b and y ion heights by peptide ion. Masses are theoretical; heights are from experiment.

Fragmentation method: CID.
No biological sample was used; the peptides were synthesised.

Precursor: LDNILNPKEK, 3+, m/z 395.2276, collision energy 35
- 147.113 (193) <y1>
- 229.118 (3042) <b2>
- 251.155 (298) <y4 2+>
- 276.155 (117) <y2>
- 308.177 (1203) <y5 2+>
- 343.161 (783) <b3>
- 364.719 (2861) <y6 2+>
- 404.250 (61) <y3>
- 421.261 (1129) <y7 2+>
- 454.764 (28) <b8 2+>
- 456.245 (1039) <b4>
- 478.282 (10000) <y8 2+>
- 501.303 (1265) <y4>
- 519.285 (435) <b9 2+>
- 535.796 (6899) <y9 2+>
- 569.329 (228) <b5>
- 615.346 (757) <y5>
- 683.372 (55) <b6>
- 728.430 (1406) <y6>
- 780.425 (4) <b7>
- 841.514 (51) <y7>
- 908.520 (15) <b8>

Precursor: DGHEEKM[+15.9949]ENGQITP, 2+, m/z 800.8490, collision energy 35
- 310.115 (85) <b3>
- 330.202 (30) <y3>
- 422.169 (15) <b7 2+>
- 439.157 (122) <b4>
- 458.261 (167) <y4>
- 486.690 (10) <b8 2+>
- 515.282 (39) <y5>
- 517.253 (7) <y9 2+>
- 543.711 (23) <b9 2+>
- 568.200 (407) <b5>
- 572.222 (32) <b10 2+>
- 629.325 (122) <y6>
- 636.251 (617) <b11 2+>
- 646.295 (79) <y11 2+>
- 692.794 (2739) <b12 2+>
- 696.295 (177) <b6>
- 714.825 (262) <y12 2+>
- 743.317 (10000) <b13 2+>
- 743.336 (10000) <y13 2+>
- 758.368 (55) <y7>
- 843.330 (90) <b7>
- 905.403 (41) <y8>
- 972.373 (198) <b8>
- 1033.498 (127) <y9>
- 1086.416 (241) <b9>
- 1143.437 (98) <b10>
- 1162.541 (108) <y10>
- 1271.496 (225) <b11>
- 1291.583 (98) <y11>
- 1384.580 (409) <b12>
- 1428.642 (2) <y12>
- 1485.627 (19) <b13>
- 1485.664 (19) <y13>

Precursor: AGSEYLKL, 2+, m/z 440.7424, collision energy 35
- 129.066 (1630) <b2>
- 132.102 (2467) <y1>
- 216.098 (905) <b3>
- 260.197 (9888) <y2>
- 268.676 (101) <y4 2+>
- 333.197 (105) <y5 2+>
- 345.140 (1943) <b4>
- 373.281 (3386) <y3>
- 375.195 (3828) <b7 2+>
- 376.713 (4182) <y6 2+>
- 405.224 (1168) <y7 2+>
- 508.204 (1622) <b5>
- 536.344 (7729) <y4>
- 621.288 (8408) <b6>
- 665.387 (2302) <y5>
- 749.383 (10000) <b7>
- 752.419 (4814) <y6>
- 809.440 (1722) <y7>

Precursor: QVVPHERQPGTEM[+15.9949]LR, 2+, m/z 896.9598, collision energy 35
- 288.203 (644) <y2>
- 327.203 (2141) <b3>
- 410.205 (905) <y7 2+>
- 435.238 (3545) <y3>
- 474.234 (1154) <y8 2+>
- 552.285 (3354) <y9 2+>
- 561.314 (1371) <b5>
- 564.281 (2544) <y4>
- 665.329 (1641) <y5>
- 685.336 (454) <y11 2+>
- 690.357 (9336) <b6>
- 722.350 (1196) <y6>
- 733.862 (6445) <y12 2+>
- 753.362 (1859) <b13 2+>
- 783.396 (3904) <y13 2+>
- 809.904 (4861) <b14 2+>
- 819.403 (10000) <y7>
- 846.458 (3801) <b7>
- 947.461 (6211) <y8>
- 974.517 (5073) <b8>
- 1071.569 (1514) <b9>
- 1103.563 (9692) <y9>
- 1229.639 (778) <b11>
- 1232.605 (1658) <y10>
- 1358.681 (6333) <b12>
- 1505.717 (370) <b13>
- 1618.801 (2073) <b14>

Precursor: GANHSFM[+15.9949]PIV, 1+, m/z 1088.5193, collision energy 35
- 328.223 (104) <y3>
- 380.168 (276) <b4>
- 467.200 (693) <b5>
- 475.258 (180) <y4>
- 614.268 (2228) <b6>
- 622.327 (129) <y5>
- 709.359 (221) <y6>
- 761.304 (10000) <b7>
- 846.418 (1403) <y7>
- 858.356 (425) <b8>
- 960.461 (930) <y8>
- 971.440 (6411) <b9>
- 1031.498 (94) <y9>

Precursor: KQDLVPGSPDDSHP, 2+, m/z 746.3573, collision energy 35
- 257.161 (316) <b2>
- 340.162 (883) <y3>
- 372.188 (1119) <b3>
- 406.164 (147) <y8 2+>
- 413.227 (795) <b8 2+>
- 454.691 (597) <y9 2+>
- 455.188 (945) <y4>
- 485.272 (2120) <b4>
- 504.225 (1364) <y10 2+>
- 519.267 (340) <b10 2+>
- 584.340 (7329) <b5>
- 618.281 (1103) <y12 2+>
- 667.268 (2290) <y6>
- 681.393 (1289) <b6>
- 682.310 (9331) <y13 2+>
- 688.826 (8799) <b13 2+>
- 738.414 (752) <b7>
- 811.322 (407) <y8>
- 825.446 (1649) <b8>
- 908.374 (10000) <y9>
- 922.499 (79) <b9>
- 1007.443 (1088) <y10>
- 1037.526 (754) <b10>
- 1120.527 (934) <y11>
- 1152.553 (671) <b11>
- 1235.554 (670) <y12>
- 1239.585 (268) <b12>
- 1363.612 (862) <y13>
- 1376.644 (240) <b13>